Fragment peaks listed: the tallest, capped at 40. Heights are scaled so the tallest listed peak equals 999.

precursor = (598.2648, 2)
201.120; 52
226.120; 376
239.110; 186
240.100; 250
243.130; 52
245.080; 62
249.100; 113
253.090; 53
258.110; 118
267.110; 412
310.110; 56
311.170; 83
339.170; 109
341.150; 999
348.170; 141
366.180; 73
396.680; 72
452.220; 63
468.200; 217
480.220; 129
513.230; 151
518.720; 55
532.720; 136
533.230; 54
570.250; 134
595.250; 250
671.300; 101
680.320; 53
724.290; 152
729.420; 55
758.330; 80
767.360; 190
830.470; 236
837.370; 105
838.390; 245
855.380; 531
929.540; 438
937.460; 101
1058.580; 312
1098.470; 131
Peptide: PGADPSTGHDEL
Certainty: 0.99
PTMs: none
Theoretical neutral mass: 1194.5153 Da
Share of listed intensity explained: 48%
Backbone bonds with an ion: 9 of 11
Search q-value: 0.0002
Source protein: Stromal cell-derived factor 2-like 1 (Sdf2l1, D4A9Y0)
Protein's organism: Rattus norvegicus
Neutral mass: 1194.515 Da
Peak annotations: b3 (226.120) | y2-H2O (243.130) | b4 (341.150) | b10++ (468.200) | int. PSTGH (480.220) | y4 (513.230) | b11++ (532.720) | y5 (570.250) | int. PSTGHD (595.250) | y6 (671.300) | y7 (758.330) | y8-H2O (837.370) | y8 (855.380) | y11 (1098.470)

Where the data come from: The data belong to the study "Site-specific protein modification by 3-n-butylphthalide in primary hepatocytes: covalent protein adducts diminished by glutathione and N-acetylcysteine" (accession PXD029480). Source organism: Rattus norvegicus. The study compares the hepatotoxicity of 3-n-butylphthalide and its major metabolites in primary human and rat hepatocytes, and maps covalent protein adducts formed by the reactive metabolite 3-OH-NBP. It also tests whether glutathione or N-acetylcysteine reduces these adducts. The single deposited run appears to be a control sample from rat hepatocytes. The proteins were cleaved with trypsin. The measurements were made on Q Exactive HF-X.